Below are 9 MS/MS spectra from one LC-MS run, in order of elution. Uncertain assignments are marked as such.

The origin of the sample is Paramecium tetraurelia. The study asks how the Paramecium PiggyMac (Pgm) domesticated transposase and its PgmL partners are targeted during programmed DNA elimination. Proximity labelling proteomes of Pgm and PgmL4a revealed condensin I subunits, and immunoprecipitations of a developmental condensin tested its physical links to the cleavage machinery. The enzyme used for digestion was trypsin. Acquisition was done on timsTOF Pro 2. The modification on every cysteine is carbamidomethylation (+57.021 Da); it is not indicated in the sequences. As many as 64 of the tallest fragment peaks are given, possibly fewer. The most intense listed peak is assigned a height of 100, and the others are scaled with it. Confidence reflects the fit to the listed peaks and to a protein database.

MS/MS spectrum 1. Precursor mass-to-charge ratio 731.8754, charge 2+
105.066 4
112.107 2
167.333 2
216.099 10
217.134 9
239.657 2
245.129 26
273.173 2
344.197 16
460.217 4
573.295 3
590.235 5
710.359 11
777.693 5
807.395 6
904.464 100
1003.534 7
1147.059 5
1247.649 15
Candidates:
1. SQPFVPPHAGSNPK	probable
Mods: none; Theoretical neutral mass: 1461.7365 Da; Precursor mass error: -0.1 ppm; Cleavages seen: 6 of 13; Source protein: PiggyBac transposable element-derived protein domain-containing protein (GSPATT00012475001, A0D1N4); Order not fixed by the main ion series: S1-Q2, P3-F4, A9-K14
Interpreted peaks: 216.099 b2; 217.134 PF-28 internal; 245.129 PF internal; 344.197 PFV internal; 460.217 b4; 573.295 y6; 710.359 y7; 807.395 y8; 904.464 y9; 1003.534 y10; 1247.649 y12

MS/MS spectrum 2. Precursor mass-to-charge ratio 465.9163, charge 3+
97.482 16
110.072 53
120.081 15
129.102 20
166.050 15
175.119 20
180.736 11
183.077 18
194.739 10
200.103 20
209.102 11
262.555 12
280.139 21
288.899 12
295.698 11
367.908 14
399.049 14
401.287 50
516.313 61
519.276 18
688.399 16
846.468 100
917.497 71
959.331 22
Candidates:
1. AQAAHASATADLIR	secure
Mods: none; Theoretical neutral mass: 1394.7266 Da; Precursor mass error: +0.3 ppm; Cleavages seen: 7 of 13; Source protein: Uncharacterized protein (GSPATT00034697001, A0C352); Order not fixed by the main ion series: A1-Q2, A3-H5, S7-A8, T9-A10
Interpreted peaks: 110.072 immonium H; 175.119 y1; 183.077 b2-17; 200.103 b2; 209.102 AH internal; 280.139 AAH internal; 401.287 y3; 516.313 y4; 519.276 y10-17^2; 688.399 y6; 846.468 y8; 917.497 y9

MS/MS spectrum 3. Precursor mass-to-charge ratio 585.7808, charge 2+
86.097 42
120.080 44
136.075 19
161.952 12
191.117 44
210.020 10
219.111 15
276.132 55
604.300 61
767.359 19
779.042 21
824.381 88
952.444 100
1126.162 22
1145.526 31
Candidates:
1. FAGAGYGVDASR	probable
Mods: none; Theoretical neutral mass: 1169.5465 Da; Precursor mass error: +0.4 ppm; Cleavages seen: 5 of 11; Order not fixed by the main ion series: F1-A2, G7-R12
Interpreted peaks: 120.080 immonium F; 136.075 immonium Y; 191.117 a2; 219.111 b2; 276.132 b3; 604.300 y6; 767.359 y7; 824.381 y8; 952.444 y10

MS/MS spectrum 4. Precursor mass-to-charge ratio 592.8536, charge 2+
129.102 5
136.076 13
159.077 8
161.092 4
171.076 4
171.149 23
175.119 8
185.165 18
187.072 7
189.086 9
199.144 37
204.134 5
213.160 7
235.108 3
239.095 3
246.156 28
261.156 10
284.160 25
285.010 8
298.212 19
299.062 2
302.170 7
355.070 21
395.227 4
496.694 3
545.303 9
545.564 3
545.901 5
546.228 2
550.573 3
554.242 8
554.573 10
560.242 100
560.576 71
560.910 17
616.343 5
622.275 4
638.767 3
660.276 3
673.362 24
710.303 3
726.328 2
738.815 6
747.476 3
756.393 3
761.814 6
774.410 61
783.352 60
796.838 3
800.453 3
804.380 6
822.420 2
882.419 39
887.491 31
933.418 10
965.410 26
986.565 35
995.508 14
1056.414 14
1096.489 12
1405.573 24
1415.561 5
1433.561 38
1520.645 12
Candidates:
1. VVVITGAGNGLGK	secure
Mods: none; Theoretical neutral mass: 1183.6925 Da; Precursor mass error: +0.1 ppm; Cleavages seen: 7 of 12; Order not fixed by the main ion series: G8-L11, G12-K13
Interpreted peaks: 129.102 y1-18; 171.149 a2; 199.144 b2; 204.134 y2; 298.212 b3; 545.303 y6; 616.343 y7; 673.362 y8; 756.393 y9-18; 774.410 y9; 887.491 y10; 986.565 y11

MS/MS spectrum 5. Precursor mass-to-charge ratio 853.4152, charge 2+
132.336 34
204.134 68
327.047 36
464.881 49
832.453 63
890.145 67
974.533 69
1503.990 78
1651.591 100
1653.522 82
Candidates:
1. ESTDALDAAGNTTAAIGK	uncertain
Interpreted peaks: 204.134 y2; 832.453 y9; 974.533 y11

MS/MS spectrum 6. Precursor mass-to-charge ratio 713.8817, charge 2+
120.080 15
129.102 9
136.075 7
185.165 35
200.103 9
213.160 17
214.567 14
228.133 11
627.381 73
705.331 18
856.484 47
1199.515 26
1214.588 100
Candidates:
1. IVDDQTQPELLR	probable
Mods: none; Theoretical neutral mass: 1425.7464 Da; Precursor mass error: +1.7 ppm; Cleavages seen: 3 of 11; Order not fixed by the main ion series: I1-V2, D3-Q5, T6-Q7, P8-R12
Interpreted peaks: 185.165 a2; 213.160 b2; 627.381 y5; 856.484 y7; 1214.588 y10

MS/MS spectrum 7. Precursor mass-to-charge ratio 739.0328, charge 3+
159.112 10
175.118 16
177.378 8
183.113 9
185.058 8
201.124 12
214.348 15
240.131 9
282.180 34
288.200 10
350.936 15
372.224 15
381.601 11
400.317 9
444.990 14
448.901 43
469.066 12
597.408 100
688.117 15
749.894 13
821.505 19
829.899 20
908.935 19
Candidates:
1. ISVEQCTNDTM(+15.99)VSHPLVLR	probable
Mods: oxidation on M11; Theoretical neutral mass: 2214.0773 Da; Precursor mass error: -0.3 ppm; Cleavages seen: 7 of 18; Order not fixed by the main ion series: I1-S2, V3-Q5, T7-V12, S13-H14, P15-V17
Interpreted peaks: 175.118 y1; 183.113 b2-18; 201.124 b2; 282.180 b3-18; 288.200 y2; 597.408 y5; 749.894 y13^2; 821.505 y7; 829.899 y14^2

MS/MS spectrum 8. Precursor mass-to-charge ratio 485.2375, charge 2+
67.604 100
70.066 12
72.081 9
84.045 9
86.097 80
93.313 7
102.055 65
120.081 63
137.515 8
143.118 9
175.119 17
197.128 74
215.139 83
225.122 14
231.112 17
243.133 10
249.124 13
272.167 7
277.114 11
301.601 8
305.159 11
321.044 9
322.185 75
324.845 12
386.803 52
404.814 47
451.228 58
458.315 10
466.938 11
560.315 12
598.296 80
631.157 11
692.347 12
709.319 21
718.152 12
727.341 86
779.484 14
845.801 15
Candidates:
1. ELEFEFR	secure
Mods: none; Theoretical neutral mass: 968.4603 Da; Precursor mass error: +0.1 ppm; Cleavages seen: 5 of 6; Order not fixed by the main ion series: E1-L2
Interpreted peaks: 84.045 immonium E-18; 86.097 immonium L/I; 102.055 a1; 120.081 immonium F; 175.119 y1; 215.139 a2; 225.122 b2-18; 243.133 b2; 305.159 y2-17; 322.185 y2; 451.228 y3; 598.296 y4; 709.319 y5-18; 727.341 y5

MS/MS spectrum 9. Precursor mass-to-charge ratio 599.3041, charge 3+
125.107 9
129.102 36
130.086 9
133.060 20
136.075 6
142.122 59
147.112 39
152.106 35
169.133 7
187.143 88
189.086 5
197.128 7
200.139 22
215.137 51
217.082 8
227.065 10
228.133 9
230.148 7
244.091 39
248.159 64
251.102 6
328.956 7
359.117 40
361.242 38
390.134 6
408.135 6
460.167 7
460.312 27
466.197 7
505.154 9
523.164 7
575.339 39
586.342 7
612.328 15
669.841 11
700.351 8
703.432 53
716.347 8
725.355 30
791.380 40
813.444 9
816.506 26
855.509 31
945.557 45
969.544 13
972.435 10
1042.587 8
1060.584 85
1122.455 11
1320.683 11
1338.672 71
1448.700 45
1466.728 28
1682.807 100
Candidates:
1. LTDQDYDEIKDVLTK	secure
Mods: none; Theoretical neutral mass: 1794.8887 Da; Precursor mass error: +1.0 ppm; Cleavages seen: 14 of 14; Source protein: PiggyBac transposable element-derived protein domain-containing protein (GSPATT00012475001, A0D1N4); Order not fixed by the main ion series: none
Interpreted peaks: 129.102 y1-18; 130.086 y1-17; 136.075 immonium Y; 147.112 y1; 187.143 a2; 189.086 TD-28 internal; 197.128 b2-18; 215.137 b2; 217.082 TD internal; 230.148 y2-18; 244.091 DQ internal; 248.159 y2; 359.117 DQD internal; 361.242 y3; 408.135 YDE internal; 460.167 TDQD internal; 460.312 y4; 523.164 DYDE internal; 575.339 y5; 612.328 y10^2; 669.841 y11^2; 703.432 y6; 725.355 y12-17^2; 791.380 y13^2; 816.506 y7; 945.557 y8; 1060.584 y9; 1338.672 y11; 1466.728 y12; 1682.807 y14